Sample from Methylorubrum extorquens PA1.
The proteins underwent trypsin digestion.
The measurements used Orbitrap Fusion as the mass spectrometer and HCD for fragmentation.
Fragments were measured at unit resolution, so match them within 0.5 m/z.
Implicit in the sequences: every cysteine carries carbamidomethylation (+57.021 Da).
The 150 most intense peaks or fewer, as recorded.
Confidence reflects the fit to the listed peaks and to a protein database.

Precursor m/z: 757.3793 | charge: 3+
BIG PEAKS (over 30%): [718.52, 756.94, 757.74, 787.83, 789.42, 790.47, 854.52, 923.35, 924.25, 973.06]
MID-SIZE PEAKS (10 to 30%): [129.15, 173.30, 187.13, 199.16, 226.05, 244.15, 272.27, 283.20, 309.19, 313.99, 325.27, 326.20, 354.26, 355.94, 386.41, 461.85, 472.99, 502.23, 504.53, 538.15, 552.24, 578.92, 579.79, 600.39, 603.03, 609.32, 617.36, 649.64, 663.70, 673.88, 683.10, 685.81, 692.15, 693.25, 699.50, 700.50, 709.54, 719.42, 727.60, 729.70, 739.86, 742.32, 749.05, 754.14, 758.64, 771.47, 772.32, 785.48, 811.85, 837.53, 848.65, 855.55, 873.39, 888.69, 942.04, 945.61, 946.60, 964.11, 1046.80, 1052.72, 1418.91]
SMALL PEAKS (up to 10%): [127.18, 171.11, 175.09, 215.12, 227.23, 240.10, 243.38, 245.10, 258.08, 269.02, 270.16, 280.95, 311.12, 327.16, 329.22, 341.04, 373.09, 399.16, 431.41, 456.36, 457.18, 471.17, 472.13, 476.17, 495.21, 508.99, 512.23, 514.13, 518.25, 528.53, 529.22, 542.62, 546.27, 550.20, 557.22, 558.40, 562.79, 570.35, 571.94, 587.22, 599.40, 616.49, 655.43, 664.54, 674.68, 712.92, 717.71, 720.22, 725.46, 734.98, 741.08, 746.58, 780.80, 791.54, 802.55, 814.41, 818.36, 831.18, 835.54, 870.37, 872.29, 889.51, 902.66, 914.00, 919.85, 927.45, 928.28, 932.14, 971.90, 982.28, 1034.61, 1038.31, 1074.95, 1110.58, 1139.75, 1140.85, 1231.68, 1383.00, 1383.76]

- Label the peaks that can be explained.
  {"175.09": "y1", "272.27": "y2", "502.23": "y4", "617.36": "y5", "718.52": "y6", "789.42": "y7", "888.69": "y8", "945.61": "y9", "226.05": "b2", "283.20": "b3", "313.99": "b6^2+", "854.52": "b8", "1052.72": "b10", "1139.75": "b11", "570.35": "b11^2+", "663.70": "b13^2+", "692.15": "b14^2+", "771.47": "y7-H2O", "927.45": "y9-H2O", "837.53": "b8-NH3", "1034.61": "b10-H2O", "719.42": "y6 iso1", "790.47": "y7 iso1", "855.55": "b8 iso1", "889.51": "y8 iso1"}

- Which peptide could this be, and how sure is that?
  KPGTLELDPTSGEGVATDETPR (0.99)